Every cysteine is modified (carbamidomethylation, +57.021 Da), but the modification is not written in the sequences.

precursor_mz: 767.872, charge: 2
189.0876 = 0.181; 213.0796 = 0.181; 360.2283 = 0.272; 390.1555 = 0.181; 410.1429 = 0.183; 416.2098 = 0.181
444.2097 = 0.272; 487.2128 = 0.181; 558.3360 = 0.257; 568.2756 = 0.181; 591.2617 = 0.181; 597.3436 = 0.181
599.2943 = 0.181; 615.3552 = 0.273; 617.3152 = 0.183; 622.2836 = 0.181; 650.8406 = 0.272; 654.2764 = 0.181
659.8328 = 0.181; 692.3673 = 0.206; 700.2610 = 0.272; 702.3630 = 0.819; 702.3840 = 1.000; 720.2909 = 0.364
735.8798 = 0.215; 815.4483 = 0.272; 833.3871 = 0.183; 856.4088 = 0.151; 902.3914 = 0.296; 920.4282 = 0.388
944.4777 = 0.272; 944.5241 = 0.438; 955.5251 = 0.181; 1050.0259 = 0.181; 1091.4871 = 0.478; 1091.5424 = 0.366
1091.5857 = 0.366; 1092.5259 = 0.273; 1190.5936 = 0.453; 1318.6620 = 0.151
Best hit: SEQVM(ox)EISGPTNVK
Certainty: confident, 99%
Close rivals: none close
Calculated monoisotopic mass: 1533.7345 Da; Share of listed intensity explained: 57%; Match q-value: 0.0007; Neutral mass: 1533.729 Da
Fragment assignments:
189.0876 = 0.181 = a(2); 213.0796 = 0.181 = unassigned; 360.2283 = 0.272 = y(3); 390.1555 = 0.181 = unassigned; 410.1429 = 0.183 = unassigned; 416.2098 = 0.181 = unassigned
444.2097 = 0.272 = b(4); 487.2128 = 0.181 = unassigned; 558.3360 = 0.257 = y(5); 568.2756 = 0.181 = unassigned; 591.2617 = 0.181 = b(5); 597.3436 = 0.181 = y(6)-H2O
599.2943 = 0.181 = unassigned; 615.3552 = 0.273 = y(6); 617.3152 = 0.183 = unassigned; 622.2836 = 0.181 = unassigned; 650.8406 = 0.272 = y(12)-H2O++; 654.2764 = 0.181 = unassigned
659.8328 = 0.181 = y(12)++; 692.3673 = 0.206 = unassigned; 700.2610 = 0.272 = unassigned; 702.3630 = 0.819 = unassigned; 702.3840 = 1.000 = y(7); 720.2909 = 0.364 = b(6)
735.8798 = 0.215 = precursor-CH4SO++; 815.4483 = 0.272 = y(8); 833.3871 = 0.183 = b(7); 856.4088 = 0.151 = b(8)-CH4SO; 902.3914 = 0.296 = b(8)-H2O; 920.4282 = 0.388 = b(8)
944.4777 = 0.272 = unassigned; 944.5241 = 0.438 = y(9); 955.5251 = 0.181 = unassigned; 1050.0259 = 0.181 = unassigned; 1091.4871 = 0.478 = unassigned; 1091.5424 = 0.366 = y(10)
1091.5857 = 0.366 = unassigned; 1092.5259 = 0.273 = unassigned; 1190.5936 = 0.453 = y(11); 1318.6620 = 0.151 = y(12)

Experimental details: The sample was taken from Opisthorchis viverrini. Recorded for this sample: material: 120k extracellular vesicles from adult worm excretory/secretory products; medium: RPMI 1640 with 1% glucose; extract: intravesicular cargo proteins (sonication release); fraction: gel slice 2. The proteins underwent trypsin digestion. Data were collected on TripleTOF 6600.